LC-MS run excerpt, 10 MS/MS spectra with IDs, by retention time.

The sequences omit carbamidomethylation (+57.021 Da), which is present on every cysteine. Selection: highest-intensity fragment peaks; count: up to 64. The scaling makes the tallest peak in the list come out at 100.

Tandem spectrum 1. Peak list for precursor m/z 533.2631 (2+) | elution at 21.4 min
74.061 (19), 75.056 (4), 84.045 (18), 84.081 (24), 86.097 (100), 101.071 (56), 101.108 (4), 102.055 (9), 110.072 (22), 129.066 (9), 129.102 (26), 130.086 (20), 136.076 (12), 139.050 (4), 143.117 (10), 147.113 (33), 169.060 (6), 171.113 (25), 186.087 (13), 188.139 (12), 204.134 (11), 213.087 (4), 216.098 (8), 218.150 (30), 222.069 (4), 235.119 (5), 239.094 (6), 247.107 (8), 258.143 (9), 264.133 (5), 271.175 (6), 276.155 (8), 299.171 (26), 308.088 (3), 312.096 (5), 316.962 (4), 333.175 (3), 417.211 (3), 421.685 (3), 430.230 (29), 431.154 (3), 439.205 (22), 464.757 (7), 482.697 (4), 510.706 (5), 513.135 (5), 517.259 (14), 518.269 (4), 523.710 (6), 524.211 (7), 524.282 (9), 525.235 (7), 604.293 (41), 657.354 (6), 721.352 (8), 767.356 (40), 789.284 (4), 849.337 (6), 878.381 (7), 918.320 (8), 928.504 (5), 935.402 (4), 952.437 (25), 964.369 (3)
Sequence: LGQYSSPDAK (near certain, 99%)
Elemental formula: C46H72N12O17
Error: -2.1 ppm
Neutral mass: 1064.512 Da
Labelled peaks: 147.113 -> y1, 218.150 -> y2, 333.175 -> y3, 430.230 -> y4, 517.259 -> y5, 604.293 -> y6, 767.356 -> y7, 952.437 -> y9, 171.113 -> b2, 299.171 -> b3, 129.102 -> y1-H2O, 130.086 -> y1-NH3, 878.381 -> y8-NH3, 439.205 -> y8-H2O^2, 935.402 -> y9-NH3, 143.117 -> a2, 271.175 -> a3, 186.087 -> GQ internal, 213.087 -> PD internal, 84.045 -> Q-NH3 immonium, 84.081 -> K-NH3 immonium, 86.097 -> L/I immonium, 101.071 -> Q immonium, 101.108 -> K immonium, 136.076 -> Y immonium

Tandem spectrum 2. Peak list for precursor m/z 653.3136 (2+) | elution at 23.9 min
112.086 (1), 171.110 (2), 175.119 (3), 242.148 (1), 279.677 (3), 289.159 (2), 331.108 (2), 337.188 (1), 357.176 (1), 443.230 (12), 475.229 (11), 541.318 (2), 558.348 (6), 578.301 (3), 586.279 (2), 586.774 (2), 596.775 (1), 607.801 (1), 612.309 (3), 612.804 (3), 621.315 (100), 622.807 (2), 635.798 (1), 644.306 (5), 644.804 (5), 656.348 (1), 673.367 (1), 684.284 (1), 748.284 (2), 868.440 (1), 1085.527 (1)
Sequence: LGADM[Oxidation]EDLRNR (near certain, 99%)
Elemental formula: C51H88N18O20S
Error: -1.3 ppm
Neutral mass: 1304.613 Da
Labelled peaks: 175.119 -> y1, 289.159 -> y2, 558.348 -> y4, 673.367 -> y5, 337.188 -> y5^2, 475.229 -> y7^2, 596.775 -> y10^2, 171.110 -> b2, 242.148 -> b3, 357.176 -> b4, 748.284 -> b7, 541.318 -> y4-NH3, 656.348 -> y5-NH3, 443.230 -> y7-CH4SO^2, 684.284 -> b7-CH4SO, 621.315 -> precursor-CH4SO^2, 644.306 -> precursor-H2O^2, 644.804 -> precursor-NH3^2, 112.086 -> R-NH3 immonium

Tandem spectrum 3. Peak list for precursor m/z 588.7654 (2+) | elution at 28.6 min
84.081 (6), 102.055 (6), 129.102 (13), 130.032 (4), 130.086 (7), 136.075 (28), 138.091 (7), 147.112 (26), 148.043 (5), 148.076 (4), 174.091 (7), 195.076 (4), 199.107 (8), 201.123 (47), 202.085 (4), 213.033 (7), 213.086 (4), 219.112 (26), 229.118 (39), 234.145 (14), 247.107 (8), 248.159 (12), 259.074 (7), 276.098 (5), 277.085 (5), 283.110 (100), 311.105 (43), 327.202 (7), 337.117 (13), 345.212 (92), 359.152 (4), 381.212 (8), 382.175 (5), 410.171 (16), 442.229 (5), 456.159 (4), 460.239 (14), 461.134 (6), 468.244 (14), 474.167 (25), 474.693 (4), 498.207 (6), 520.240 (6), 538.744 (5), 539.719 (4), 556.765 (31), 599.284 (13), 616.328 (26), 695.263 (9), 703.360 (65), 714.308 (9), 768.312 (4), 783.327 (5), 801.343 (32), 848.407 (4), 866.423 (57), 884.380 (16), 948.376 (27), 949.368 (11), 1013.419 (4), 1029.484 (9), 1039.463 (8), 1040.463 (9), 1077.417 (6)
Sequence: M[Oxidation]YYSGVDPTK (near certain, 99%)
Elemental formula: C52H77N11O18S
Error: -0.5 ppm
Neutral mass: 1175.516 Da
Labelled peaks: 147.112 -> y1, 248.159 -> y2, 345.212 -> y3, 460.239 -> y4, 616.328 -> y6, 703.360 -> y7, 866.423 -> y8, 1029.484 -> y9, 311.105 -> b2, 474.167 -> b3, 129.102 -> y1-H2O, 130.086 -> y1-NH3, 327.202 -> y3-H2O, 442.229 -> y4-H2O, 848.407 -> y8-H2O, 247.107 -> b2-CH4SO, 410.171 -> b3-CH4SO, 456.159 -> b3-H2O, 768.312 -> b7-CH4SO, 283.110 -> a2, 556.765 -> precursor-CH4SO^2, 199.107 -> PT internal, 213.086 -> DP internal, 359.152 -> SGVD internal, 84.081 -> K-NH3 immonium, 136.075 -> Y immonium
Further peaks fit a co-eluting peptide: VEM[Oxidation]SDMSFSK [z=2] - 229.118 -> b2, 234.145 -> y2, 381.212 -> y3, 468.244 -> y4, 599.284 -> y5, 714.308 -> y6, 801.343 -> y7, 948.376 -> y8, 1077.417 -> y9

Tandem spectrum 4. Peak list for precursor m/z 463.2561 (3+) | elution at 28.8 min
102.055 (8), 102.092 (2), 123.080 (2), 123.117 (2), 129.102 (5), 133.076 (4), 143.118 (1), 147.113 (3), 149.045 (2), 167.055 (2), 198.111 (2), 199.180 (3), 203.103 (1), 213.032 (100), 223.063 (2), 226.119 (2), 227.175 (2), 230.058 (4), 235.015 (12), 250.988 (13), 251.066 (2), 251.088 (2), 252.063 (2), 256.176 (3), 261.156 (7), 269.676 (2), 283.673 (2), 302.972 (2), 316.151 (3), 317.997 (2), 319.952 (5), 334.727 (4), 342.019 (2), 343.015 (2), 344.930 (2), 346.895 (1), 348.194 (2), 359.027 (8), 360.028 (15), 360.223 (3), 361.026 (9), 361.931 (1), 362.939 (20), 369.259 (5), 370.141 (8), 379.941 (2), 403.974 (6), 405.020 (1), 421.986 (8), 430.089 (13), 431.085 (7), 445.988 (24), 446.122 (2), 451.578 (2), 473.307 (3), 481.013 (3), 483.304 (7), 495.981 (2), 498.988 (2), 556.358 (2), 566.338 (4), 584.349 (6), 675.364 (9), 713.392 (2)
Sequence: RVLNTESDLVNK (very likely, 90%)
Elemental formula: C58H102N18O21
Error: -0.2 ppm
Neutral mass: 1386.746 Da
Labelled peaks: 147.113 -> y1, 261.156 -> y2, 360.223 -> y3, 473.307 -> y4, 675.364 -> y6, 256.176 -> b2, 369.259 -> b3, 483.304 -> b4, 584.349 -> b5, 713.392 -> b6, 129.102 -> y1-H2O, 566.338 -> b5-H2O, 283.673 -> b5-H2O^2, 348.194 -> b6-H2O^2, 556.358 -> a5, 102.055 -> E immonium

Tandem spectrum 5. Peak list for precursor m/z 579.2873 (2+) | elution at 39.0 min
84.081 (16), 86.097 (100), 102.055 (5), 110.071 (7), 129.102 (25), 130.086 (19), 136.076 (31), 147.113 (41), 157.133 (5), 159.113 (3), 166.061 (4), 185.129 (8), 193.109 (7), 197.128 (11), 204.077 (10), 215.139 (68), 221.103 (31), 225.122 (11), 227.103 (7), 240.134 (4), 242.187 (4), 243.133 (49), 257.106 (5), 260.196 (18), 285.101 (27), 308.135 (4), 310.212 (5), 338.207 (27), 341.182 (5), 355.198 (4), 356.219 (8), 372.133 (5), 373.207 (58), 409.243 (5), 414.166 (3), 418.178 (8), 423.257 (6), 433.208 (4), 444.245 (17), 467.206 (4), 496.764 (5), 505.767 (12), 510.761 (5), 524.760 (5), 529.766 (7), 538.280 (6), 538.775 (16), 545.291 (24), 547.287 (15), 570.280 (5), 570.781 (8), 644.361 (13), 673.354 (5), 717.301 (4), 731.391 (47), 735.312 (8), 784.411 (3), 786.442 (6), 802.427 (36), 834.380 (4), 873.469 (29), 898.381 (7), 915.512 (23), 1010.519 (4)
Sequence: M[Oxidation]HSLSYYLK (near certain, 99%)
Elemental formula: C53H80N12O15S
Error: +1.2 ppm
Neutral mass: 1156.560 Da
Labelled peaks: 147.113 -> y1, 260.196 -> y2, 423.257 -> y3, 673.354 -> y5, 786.442 -> y6, 873.469 -> y7, 505.767 -> y8^2, 285.101 -> b2, 372.133 -> b3, 735.312 -> b6, 898.381 -> b7, 129.102 -> y1-H2O, 130.086 -> y1-NH3, 242.187 -> y2-H2O, 496.764 -> y8-H2O^2, 221.103 -> b2-CH4SO, 308.135 -> b3-CH4SO, 467.206 -> b4-H2O, 717.301 -> b6-H2O, 834.380 -> b7-CH4SO, 257.106 -> a2, 547.287 -> precursor-CH4SO^2, 570.280 -> precursor-H2O^2, 414.166 -> SYY internal, 84.081 -> K-NH3 immonium, 86.097 -> L/I immonium, 110.071 -> H immonium, 136.076 -> Y immonium
Further peaks fit a co-eluting peptide: ELLASVTAPEK [z=2] - 243.133 -> b2, 356.219 -> b3, 373.207 -> y3, 444.245 -> y4, 545.291 -> y5, 644.361 -> y6, 731.391 -> y7, 802.427 -> y8, 915.512 -> y9

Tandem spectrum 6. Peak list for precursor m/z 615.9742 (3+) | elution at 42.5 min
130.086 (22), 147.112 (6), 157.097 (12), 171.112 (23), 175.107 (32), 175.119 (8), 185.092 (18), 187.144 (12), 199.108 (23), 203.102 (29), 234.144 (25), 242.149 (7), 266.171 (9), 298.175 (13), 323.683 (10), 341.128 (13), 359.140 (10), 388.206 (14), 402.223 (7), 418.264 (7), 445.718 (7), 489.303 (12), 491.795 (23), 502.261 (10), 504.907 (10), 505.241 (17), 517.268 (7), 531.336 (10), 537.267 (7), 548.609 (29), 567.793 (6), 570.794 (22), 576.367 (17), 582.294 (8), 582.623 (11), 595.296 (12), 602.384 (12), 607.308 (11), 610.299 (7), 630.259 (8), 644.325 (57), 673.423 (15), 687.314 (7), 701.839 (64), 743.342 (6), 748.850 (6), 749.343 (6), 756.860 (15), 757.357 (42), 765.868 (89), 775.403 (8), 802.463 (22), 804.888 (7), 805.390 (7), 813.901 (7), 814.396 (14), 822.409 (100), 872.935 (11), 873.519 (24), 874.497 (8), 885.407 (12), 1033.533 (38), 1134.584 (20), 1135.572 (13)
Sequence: TTLQDFHLDEDRTVR (near certain, 99%)
Elemental formula: C78H124N24O28
Error: -0.5 ppm
Neutral mass: 1844.901 Da
Labelled peaks: 175.119 -> y1, 531.336 -> y4, 266.171 -> y4^2, 323.683 -> y5^2, 775.403 -> y6, 388.206 -> y6^2, 445.718 -> y7^2, 502.261 -> y8^2, 570.794 -> y9^2, 644.325 -> y10^2, 701.839 -> y11^2, 765.868 -> y12^2, 822.409 -> y13^2, 548.609 -> y13^3, 872.935 -> y14^2, 582.294 -> y14^3, 203.102 -> b2, 756.860 -> y12-H2O^2, 757.357 -> y12-NH3^2, 813.901 -> y13-NH3^2, 185.092 -> b2-H2O, 298.175 -> b3-H2O, 175.107 -> a2, 610.299 -> precursor-NH3^3, 242.149 -> LQ internal

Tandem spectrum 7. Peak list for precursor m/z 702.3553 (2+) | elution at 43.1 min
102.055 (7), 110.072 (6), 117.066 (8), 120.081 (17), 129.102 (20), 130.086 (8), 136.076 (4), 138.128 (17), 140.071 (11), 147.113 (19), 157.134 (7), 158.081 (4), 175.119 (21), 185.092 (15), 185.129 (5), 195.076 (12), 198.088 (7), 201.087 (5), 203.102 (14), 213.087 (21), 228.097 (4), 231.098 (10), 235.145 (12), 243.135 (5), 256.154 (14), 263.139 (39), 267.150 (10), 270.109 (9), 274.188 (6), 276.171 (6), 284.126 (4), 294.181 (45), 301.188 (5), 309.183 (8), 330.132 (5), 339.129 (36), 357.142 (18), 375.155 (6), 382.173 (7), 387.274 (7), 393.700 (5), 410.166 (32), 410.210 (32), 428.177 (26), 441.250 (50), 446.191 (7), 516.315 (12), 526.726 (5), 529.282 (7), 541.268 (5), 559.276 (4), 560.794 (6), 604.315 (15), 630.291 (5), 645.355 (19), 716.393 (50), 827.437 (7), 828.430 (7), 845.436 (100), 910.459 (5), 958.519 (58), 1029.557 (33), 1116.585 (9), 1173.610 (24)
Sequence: ETGSAIEAEELVR (near certain, 99%)
Elemental formula: C58H98N16O24
Error: +1.5 ppm
Neutral mass: 1402.696 Da
Labelled peaks: 175.119 -> y1, 274.188 -> y2, 387.274 -> y3, 516.315 -> y4, 645.355 -> y5, 716.393 -> y6, 845.436 -> y7, 958.519 -> y8, 1029.557 -> y9, 1116.585 -> y10, 1173.610 -> y11, 231.098 -> b2, 375.155 -> b4, 446.191 -> b5, 559.276 -> b6, 213.087 -> b2-H2O, 270.109 -> b3-H2O, 357.142 -> b4-H2O, 428.177 -> b5-H2O, 541.268 -> b6-H2O, 102.055 -> a1, 203.102 -> a2, 157.134 -> AI-CO internal, 185.129 -> AI internal, 201.087 -> EA internal, 243.135 -> IE internal, 330.132 -> EAE internal

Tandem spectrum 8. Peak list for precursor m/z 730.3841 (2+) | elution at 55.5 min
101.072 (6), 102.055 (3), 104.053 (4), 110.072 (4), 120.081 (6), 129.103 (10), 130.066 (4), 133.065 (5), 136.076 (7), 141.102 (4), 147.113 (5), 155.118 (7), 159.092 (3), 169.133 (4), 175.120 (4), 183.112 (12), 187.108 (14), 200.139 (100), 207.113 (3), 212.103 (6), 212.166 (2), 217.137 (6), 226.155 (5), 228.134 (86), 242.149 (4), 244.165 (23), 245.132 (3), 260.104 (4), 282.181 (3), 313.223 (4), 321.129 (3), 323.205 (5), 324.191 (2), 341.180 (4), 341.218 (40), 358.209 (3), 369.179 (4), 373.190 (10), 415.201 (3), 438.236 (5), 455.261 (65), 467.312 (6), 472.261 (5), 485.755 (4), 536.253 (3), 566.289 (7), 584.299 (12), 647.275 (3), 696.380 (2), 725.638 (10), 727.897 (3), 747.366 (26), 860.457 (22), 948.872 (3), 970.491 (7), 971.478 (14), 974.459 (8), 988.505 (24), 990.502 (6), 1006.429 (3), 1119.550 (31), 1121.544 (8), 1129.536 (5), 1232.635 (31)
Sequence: NILMQLYEPNPK (near certain, 99%)
Elemental formula: C66H106N16O19S
Error: -0.3 ppm
Neutral mass: 1458.754 Da
Labelled peaks: 147.113 -> y1, 244.165 -> y2, 358.209 -> y3, 455.261 -> y4, 584.299 -> y5, 747.366 -> y6, 860.457 -> y7, 988.505 -> y8, 1119.550 -> y9, 1232.635 -> y10, 228.134 -> b2, 341.218 -> b3, 472.261 -> b4, 129.103 -> y1-H2O, 226.155 -> y2-H2O, 341.180 -> y3-NH3, 438.236 -> y4-NH3, 566.289 -> y5-H2O, 970.491 -> y8-H2O, 971.478 -> y8-NH3, 485.755 -> y8-H2O^2, 323.205 -> b3-H2O, 324.191 -> b3-NH3, 696.380 -> b6-NH3, 200.139 -> a2, 313.223 -> a3, 212.103 -> PN internal, 217.137 -> LM-CO internal, 242.149 -> QL internal, 245.132 -> LM internal, 260.104 -> MQ internal, 373.190 -> LMQ internal, 536.253 -> MQLY internal, 101.072 -> Q immonium, 102.055 -> E immonium, 104.053 -> M immonium, 136.076 -> Y immonium

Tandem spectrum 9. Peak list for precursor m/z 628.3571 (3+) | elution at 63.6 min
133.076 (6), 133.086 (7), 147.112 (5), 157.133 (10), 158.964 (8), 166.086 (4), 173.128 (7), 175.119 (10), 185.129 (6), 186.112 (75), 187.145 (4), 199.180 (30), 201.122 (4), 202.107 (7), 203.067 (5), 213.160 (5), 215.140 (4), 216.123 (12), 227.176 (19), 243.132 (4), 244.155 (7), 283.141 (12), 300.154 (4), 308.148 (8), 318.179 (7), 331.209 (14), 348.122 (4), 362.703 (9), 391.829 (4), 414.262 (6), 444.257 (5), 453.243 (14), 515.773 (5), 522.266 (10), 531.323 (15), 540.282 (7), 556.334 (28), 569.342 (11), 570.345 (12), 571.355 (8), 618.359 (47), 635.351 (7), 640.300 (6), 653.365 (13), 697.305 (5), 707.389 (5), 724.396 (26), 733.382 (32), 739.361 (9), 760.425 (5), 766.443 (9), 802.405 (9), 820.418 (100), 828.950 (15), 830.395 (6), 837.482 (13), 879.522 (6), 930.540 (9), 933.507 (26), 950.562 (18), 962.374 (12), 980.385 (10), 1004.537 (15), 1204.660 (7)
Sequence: LLPGQGLSLAISDSSIGVR (near certain, 99%)
Elemental formula: C82H143N23O27
Error: -1.5 ppm
Neutral mass: 1882.049 Da
Labelled peaks: 175.119 -> y1, 331.209 -> y3, 531.323 -> y5, 618.359 -> y6, 733.382 -> y7, 820.418 -> y8, 933.507 -> y9, 1004.537 -> y10, 1204.660 -> y12, 828.950 -> y17^2, 227.176 -> b2, 766.443 -> b8, 879.522 -> b9, 950.562 -> b10, 802.405 -> y8-H2O, 199.180 -> a2, 157.133 -> LA-CO internal, 173.128 -> LS-CO internal, 185.129 -> LA internal, 201.122 -> LS internal, 203.067 -> SD internal, 283.141 -> PGQ internal, 453.243 -> PGQGL internal

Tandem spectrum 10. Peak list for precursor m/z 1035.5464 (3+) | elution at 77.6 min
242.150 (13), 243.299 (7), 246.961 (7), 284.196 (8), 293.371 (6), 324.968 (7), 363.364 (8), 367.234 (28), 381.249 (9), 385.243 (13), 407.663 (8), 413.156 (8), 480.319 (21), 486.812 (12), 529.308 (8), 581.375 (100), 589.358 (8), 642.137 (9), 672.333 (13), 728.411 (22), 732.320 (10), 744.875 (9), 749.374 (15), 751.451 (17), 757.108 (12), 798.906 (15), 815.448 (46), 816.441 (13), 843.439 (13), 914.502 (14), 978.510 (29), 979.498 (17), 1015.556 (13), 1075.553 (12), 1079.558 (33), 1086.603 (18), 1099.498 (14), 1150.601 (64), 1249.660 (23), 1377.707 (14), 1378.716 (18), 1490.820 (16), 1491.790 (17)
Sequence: AVLTIDETGTEAAAATVLQVATYSM[Oxidation]PPIVR (very likely, 90%)
Elemental formula: C136H226N34O46S
Error: +2.0 ppm
Neutral mass: 3103.617 Da
Labelled peaks: 581.375 -> y5, 728.411 -> y6, 815.448 -> y7, 978.510 -> y8, 1079.558 -> y9, 1150.601 -> y10, 1249.660 -> y11, 1377.707 -> y12, 1490.820 -> y13, 284.196 -> b3, 385.243 -> b4, 843.439 -> b8, 914.502 -> y8-CH4SO, 1015.556 -> y9-CH4SO, 367.234 -> b4-H2O, 480.319 -> b5-H2O, 242.150 -> LQ internal, 1378.716 -> y12 iso1

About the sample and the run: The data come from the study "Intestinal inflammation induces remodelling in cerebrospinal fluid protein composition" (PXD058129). The sample was prepared from Mus musculus. Sample conditions: material: cerebrospinal fluid; extract: ENRICH-iST bead enrichment. Enzyme: trypsin. The spectra were recorded on Q Exactive.